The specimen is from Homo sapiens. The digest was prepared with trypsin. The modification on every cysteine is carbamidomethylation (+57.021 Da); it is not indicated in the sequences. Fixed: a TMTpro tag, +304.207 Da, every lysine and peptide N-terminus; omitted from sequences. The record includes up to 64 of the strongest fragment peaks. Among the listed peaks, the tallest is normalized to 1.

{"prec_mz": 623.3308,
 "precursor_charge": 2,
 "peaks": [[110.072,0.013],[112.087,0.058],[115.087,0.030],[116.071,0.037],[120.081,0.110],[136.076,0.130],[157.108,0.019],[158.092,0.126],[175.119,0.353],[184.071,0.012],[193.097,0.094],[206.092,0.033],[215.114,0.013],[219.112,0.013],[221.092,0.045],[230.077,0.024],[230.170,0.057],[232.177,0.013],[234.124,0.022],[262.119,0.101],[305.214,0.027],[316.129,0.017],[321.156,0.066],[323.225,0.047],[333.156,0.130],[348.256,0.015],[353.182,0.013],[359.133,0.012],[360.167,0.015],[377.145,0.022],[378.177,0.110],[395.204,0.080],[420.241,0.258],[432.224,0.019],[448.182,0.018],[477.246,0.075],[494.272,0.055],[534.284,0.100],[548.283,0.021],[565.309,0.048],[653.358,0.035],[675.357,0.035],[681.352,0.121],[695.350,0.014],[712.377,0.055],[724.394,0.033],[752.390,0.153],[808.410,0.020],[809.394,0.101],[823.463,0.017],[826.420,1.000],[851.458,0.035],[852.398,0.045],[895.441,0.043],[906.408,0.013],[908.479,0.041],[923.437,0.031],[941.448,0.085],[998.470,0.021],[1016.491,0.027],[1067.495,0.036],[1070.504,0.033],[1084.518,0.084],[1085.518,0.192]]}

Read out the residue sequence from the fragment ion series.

Precursor m/z = 623.3308, charge = 2+, neutral mass = 1244.647 Da.

Starting from water plus a proton (19.018), the y series reads from the C-terminus:
y1 175.119: +156.101 = R
y3 395.204: +220.085 = a gap that could be G + Y
y4 494.272: +99.068 = V
y5 565.309: +71.037 = A
y6 712.377: +147.068 = F
y7 826.420: +114.043 = N
Step from the final y ion to the whole peptide (MH+): 419.23 = possibly D, after taking off the terminal +304.21

With a proton (1.007) as the starting point, the b ladder from the N-terminus reads:
b1 420.241: +419.234 = possibly D, after taking off the terminal +304.21
b2 534.284: +114.043 = N
b3 681.352: +147.068 = F
b4 752.390: +71.038 = A
b5 851.458: +99.068 = V
b6 908.479: +57.021 = G
Going from the last b ion to the whole peptide (MH+ minus water): 319.16 = a gap that could be R + Y

Joining the ladders at b 908.479 and y 175.119: 163.06 = Y

That gives [419.234 Da]NFAVGYR; these steps do not settle the rest.

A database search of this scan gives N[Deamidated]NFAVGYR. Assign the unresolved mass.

[TMTpro]-N[Deamidated] accounts for the 419.234 gap (calc. 419.234).
Whole peptide: calculated 1244.647 Da, measured 1244.647.

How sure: 0.99
Fragment annotation: imm R-NH3 (112.087), imm F (120.081), imm Y (136.076), y1-H2O (157.108), y1-NH3 (158.092), y1 (175.119), internal-GY-CO (193.097), internal-FA (219.112), internal-GY (221.092), internal-NF-CO (234.124), internal-NF (262.119), intact tag (305.214), y2-NH3 (321.156), internal-NFA (333.156), y3-NH3 (378.177), y3 (395.204), b1 (420.241), internal-NFAV (432.224), y4-NH3 (477.246), y4 (494.272), b2 (534.284), y5-NH3 (548.283), y5 (565.309), a3 (653.358), b3 (681.352), y6-NH3 (695.350), y6 (712.377), a4 (724.394), b4 (752.390), y7-NH3 (809.394), a5 (823.463), y7 (826.420), b5 (851.458), b6 (908.479)